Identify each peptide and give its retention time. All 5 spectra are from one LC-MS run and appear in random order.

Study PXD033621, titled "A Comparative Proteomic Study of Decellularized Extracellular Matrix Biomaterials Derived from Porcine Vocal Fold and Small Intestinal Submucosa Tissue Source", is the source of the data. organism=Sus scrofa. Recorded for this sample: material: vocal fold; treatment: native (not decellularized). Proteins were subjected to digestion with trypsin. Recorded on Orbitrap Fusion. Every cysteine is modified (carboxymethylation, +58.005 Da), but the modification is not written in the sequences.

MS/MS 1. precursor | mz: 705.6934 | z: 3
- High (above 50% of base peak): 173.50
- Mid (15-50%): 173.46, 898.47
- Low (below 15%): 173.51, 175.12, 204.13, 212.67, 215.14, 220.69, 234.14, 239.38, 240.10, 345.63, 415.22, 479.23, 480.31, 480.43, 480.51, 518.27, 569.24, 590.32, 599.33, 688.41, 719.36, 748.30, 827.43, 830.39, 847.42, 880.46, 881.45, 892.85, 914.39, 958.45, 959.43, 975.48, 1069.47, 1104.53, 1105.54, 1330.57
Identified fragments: y2 +SK 234.14 | y5 +ENI 590.32 | y6 +E 719.36 | y7 +Q 847.42 | y8 +Q 975.48 | y9 +E 1104.53 | b6 599.33 | b8 +LD 827.43 | b9 +A 898.47 | y7-NH3 830.39 | y8-NH3 958.45 | y8-H2O++ 479.23 | b9-H2O 880.46 | y9 M+1 1105.54
Plausible peptides:
1. TPMGIVLDALEQQEENISK [near certain]
Elution time: 131.9 minutes

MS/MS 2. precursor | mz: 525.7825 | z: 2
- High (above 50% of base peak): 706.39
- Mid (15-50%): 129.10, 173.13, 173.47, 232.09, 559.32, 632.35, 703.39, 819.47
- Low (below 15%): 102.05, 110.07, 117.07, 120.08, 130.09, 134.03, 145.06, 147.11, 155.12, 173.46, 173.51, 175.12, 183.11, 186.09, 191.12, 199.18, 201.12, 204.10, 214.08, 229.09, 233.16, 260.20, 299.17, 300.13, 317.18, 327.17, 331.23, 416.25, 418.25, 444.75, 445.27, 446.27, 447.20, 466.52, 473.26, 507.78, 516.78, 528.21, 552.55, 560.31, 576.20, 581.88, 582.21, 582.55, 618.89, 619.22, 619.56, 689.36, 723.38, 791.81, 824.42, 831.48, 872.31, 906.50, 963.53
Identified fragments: y1 +K 147.11 | y2 +I 260.20 | y3 +A 331.23 | y4 +N 445.27 | y5 +N 559.32 | y6 +F 706.39 | y7 +L 819.47 | y8 +S 906.50 | y9 +G 963.53 | b2 +SG 145.06 | b3 +S 232.09 | y1-H2O 129.10 | y1-NH3 130.09 | y6-NH3 689.36 | y8-H2O++ 444.75 | y9-H2O++ 473.26 | b3-H2O 214.08 | b4-H2O 327.17 | a2 117.07 | a3 204.10 | precursor-H2O++ 516.78 | internal SL-CO 173.13 | internal SL-H2O 183.11 | internal NA 186.09 | internal SL 201.12 | internal NN 229.09 | internal NAI 299.17 | internal NNA 300.13 | internal FNNA 447.20 | F immonium 120.08
Plausible peptides:
1. SGSLFNNAIK [near certain]
Looks chimeric with: AFKAWSLAR, charge 2, m/z 525.30; its peaks: y1 175.12 | b4 418.25 | y4 446.27 | y5 632.35 | y6 703.39 | y7 831.48
Elution time: 46.8 minutes

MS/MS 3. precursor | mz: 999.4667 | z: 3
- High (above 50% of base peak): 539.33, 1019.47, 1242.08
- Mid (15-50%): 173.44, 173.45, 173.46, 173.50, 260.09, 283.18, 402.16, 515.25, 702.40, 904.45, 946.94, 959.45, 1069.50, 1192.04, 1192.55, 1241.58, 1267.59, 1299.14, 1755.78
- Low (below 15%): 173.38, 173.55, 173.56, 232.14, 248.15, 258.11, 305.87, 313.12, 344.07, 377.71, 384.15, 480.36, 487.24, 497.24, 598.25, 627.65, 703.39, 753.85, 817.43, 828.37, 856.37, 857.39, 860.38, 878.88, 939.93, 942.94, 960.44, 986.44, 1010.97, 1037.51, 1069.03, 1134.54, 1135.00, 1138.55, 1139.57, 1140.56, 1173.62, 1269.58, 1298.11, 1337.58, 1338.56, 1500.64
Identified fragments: y2 +GR 232.14 | y5 +PPL 539.33 | y6 +Y 702.40 | y7 +D 817.43 | y8 +S 904.45 | y10 +SF 1138.55 | y11 +E 1267.59 | y15 1755.78 | y18++ +PGK 1019.47 | y19++ +V 1069.03 | y20++ +M 1134.54 | y21++ +D 1192.04 | y22++ +V 1241.58 | y23++ +I 1298.11 | b3 +SGD 260.09 | b5 +AA 402.16 | b6 +I 515.25 | b9 +VDM 860.38 | b10 +V 959.45 | y18-NH3++ 1010.97 | b4-H2O 313.12 | b5-H2O 384.15 | b6-H2O 497.24 | internal PGK 283.18 | y21++ M+1 1192.55 | y22++ M+1 1242.08
Plausible peptides:
1. SGDAAIVDMVPGKPMCVESFSDYPPLGR [near certain]
Elution time: 108.6 minutes

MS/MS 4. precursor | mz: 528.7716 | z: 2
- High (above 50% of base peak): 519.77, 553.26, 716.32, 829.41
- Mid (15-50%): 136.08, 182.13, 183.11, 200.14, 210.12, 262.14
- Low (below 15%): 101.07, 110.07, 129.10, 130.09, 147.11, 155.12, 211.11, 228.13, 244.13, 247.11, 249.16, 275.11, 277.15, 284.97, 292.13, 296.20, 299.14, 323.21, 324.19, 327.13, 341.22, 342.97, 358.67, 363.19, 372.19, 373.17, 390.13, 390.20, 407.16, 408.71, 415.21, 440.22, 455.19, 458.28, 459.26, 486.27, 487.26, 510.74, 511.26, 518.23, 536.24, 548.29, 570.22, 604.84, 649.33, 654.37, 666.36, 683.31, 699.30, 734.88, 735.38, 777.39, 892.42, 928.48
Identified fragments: y1 +K 147.11 | y2 +D 262.14 | y3 +Q 390.20 | y4 +Y 553.26 | y5 +Y 716.32 | y5++ 358.67 | y6 +L 829.41 | y6++ 415.21 | y7 +V 928.48 | b2 +QV 228.13 | b3 +L 341.22 | y1-H2O 129.10 | y1-NH3 130.09 | y2-H2O 244.13 | y3-H2O 372.19 | y3-NH3 373.17 | y4-NH3 536.24 | y5-NH3 699.30 | b2-H2O 210.12 | b2-NH3 211.11 | b3-H2O 323.21 | b3-NH3 324.19 | b4-H2O 486.27 | b4-NH3 487.26 | b5-H2O 649.33 | b6-H2O 777.39 | b7-H2O 892.42 | a1 101.07 | a2 200.14 | precursor-H2O++ 519.77 | internal LY-CO 249.16 | internal LY 277.15 | internal YQ 292.13 | internal YY-CO 299.14 | internal YY 327.13 | internal YQD 407.16 | internal LYY 440.22 | internal YYQ 455.19 | internal YYQD 570.22 | Y immonium 136.08
Plausible peptides:
1. QVLYYQDK [near certain]
Elution time: 30.3 minutes

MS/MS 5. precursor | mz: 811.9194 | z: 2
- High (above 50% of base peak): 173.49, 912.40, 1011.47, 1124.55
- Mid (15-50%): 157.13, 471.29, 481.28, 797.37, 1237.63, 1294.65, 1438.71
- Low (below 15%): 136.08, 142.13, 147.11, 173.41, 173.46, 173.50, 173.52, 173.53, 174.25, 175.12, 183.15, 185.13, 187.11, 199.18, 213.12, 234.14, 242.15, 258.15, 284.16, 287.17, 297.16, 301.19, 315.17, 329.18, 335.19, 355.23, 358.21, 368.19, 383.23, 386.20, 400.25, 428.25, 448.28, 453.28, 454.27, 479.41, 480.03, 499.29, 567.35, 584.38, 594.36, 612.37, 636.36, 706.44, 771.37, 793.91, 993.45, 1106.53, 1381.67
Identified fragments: y1 +K 147.11 | y2 +S 234.14 | y3 +T 335.19 | y4 +L 448.28 | y6 +ST 636.36 | y7 +C 797.37 | y8 +D 912.40 | y9 +V 1011.47 | y10 +L 1124.55 | y11 +L 1237.63 | y12 +G 1294.65 | y13 +S 1381.67 | y14 +G 1438.71 | b2 +AL 185.13 | b3 +G 242.15 | b4 +S 329.18 | b5 +G 386.20 | b6 +L 499.29 | b7 +L 612.37 | y9-H2O 993.45 | y10-H2O 1106.53 | b5-H2O 368.19 | b6-H2O 481.28 | b7-H2O 594.36 | a2 157.13 | a4 301.19 | a5 358.21 | a6 471.29 | a7 584.38 | internal LGS 258.15 | internal LGSG 315.17
Plausible peptides:
1. ALGSGLLVDCSTLTSK [near certain]
Elution time: 85.5 minutes